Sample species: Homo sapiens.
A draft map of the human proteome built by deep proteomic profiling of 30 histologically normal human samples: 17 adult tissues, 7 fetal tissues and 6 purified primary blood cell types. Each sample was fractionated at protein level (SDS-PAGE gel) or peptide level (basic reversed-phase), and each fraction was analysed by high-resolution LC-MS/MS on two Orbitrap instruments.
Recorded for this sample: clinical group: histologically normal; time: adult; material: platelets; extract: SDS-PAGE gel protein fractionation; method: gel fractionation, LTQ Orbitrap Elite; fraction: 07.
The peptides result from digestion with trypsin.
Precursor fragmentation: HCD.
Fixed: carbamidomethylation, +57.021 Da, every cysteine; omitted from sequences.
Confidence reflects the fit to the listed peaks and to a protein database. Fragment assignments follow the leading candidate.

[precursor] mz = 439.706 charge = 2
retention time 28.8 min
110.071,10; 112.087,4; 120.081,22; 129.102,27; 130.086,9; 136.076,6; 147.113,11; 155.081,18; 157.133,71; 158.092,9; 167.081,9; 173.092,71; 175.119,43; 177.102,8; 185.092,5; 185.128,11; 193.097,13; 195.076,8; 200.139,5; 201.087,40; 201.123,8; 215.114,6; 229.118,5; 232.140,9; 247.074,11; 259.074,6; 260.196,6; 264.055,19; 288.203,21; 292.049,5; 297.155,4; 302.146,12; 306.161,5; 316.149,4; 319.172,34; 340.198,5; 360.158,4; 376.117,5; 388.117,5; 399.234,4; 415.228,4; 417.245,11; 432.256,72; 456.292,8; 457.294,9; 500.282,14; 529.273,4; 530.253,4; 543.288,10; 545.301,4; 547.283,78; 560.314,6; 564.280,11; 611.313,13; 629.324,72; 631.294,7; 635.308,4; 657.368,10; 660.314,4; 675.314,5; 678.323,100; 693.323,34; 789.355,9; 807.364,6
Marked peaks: 175.12 [y1], 232.14 [y2], 319.17 [y3], 432.26 [y4], 547.28 [y5], 678.32 [y6], 807.36 [y7], 201.09 [b2], 158.09 [y1-NH3], 215.11 [y2-NH3], 302.15 [y3-NH3], 415.23 [y4-NH3], 529.27 [y5-H2O], 530.25 [y5-NH3], 660.31 [y6-H2O], 789.36 [y7-H2O], 173.09 [a2], 201.12 [LS internal], 229.12 [DL internal], 247.07 [MD internal], 316.15 [DLS internal], 360.16 [MDL internal], 376.12 [Q[Deamidated]MD internal], 112.09 [Imm-R-NH3]
Interpretation: AQ[Deamidated]MDLSGR
Chance of being right: 99%
Modified residues: deamidation on Q2 | Chemical formula: C34H59N11O14S | Theoretical neutral mass: 877.3964 Da | Backbone bonds with an ion: 7 of 7 | Protein match: Coagulation factor XIII A chain (F13A1, P00488) | Neutral mass: 877.397 Da | Residues the ladder does not order: none